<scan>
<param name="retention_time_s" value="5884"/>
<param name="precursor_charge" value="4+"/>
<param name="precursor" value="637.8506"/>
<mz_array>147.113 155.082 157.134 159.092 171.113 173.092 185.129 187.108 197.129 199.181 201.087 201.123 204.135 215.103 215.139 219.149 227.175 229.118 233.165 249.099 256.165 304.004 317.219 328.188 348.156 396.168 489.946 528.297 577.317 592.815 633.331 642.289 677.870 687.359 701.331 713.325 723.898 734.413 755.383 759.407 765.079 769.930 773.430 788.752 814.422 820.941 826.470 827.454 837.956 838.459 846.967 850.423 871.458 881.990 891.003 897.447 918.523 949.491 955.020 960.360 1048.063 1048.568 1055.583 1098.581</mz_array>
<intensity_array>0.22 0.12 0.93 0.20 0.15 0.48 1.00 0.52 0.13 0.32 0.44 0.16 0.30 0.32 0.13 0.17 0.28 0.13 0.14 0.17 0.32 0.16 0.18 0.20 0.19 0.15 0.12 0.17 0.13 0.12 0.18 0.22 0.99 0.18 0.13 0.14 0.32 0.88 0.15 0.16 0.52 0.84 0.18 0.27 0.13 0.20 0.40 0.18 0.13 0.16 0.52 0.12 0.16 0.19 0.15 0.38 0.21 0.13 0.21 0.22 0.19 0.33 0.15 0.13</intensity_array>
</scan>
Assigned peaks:
147.11 → y1 +K
204.14 → y2 +G
317.22 → y3 +I
918.52 → y8
1055.58 → y9 +H
528.30 → y9++
592.82 → y10++ +E
677.87 → y12++ +GL
734.41 → y13++ +L
489.95 → y13+++
769.93 → y14++ +A
826.47 → y15++ +L
955.02 → y17++ +EQ
1048.06 → y18++ +W
1098.58 → y19++ +T
765.08 → y20+++ +P
788.75 → y21+++ +A
185.13 → b2 +AL
256.17 → b3 +A
897.45 → b8
187.11 → y2-NH3
881.99 → y16-NH3++
157.13 → a2
171.11 → internal-LG
201.12 → internal-TV
642.29 → internal-PTWEQ
159.09 → immonium W
1048.57 → y18++ isotope
Sequence: ALAPTWEQLALGLEHSETVK(cam)IGK (confidence 65%)

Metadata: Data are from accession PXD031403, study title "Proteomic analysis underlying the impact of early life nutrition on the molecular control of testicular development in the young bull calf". The sample was obtained from Bos taurus. Experimental condition: material: testes parenchyma. Protease used: trypsin. Instrument used: Q Exactive. Fragmentation used: HCD.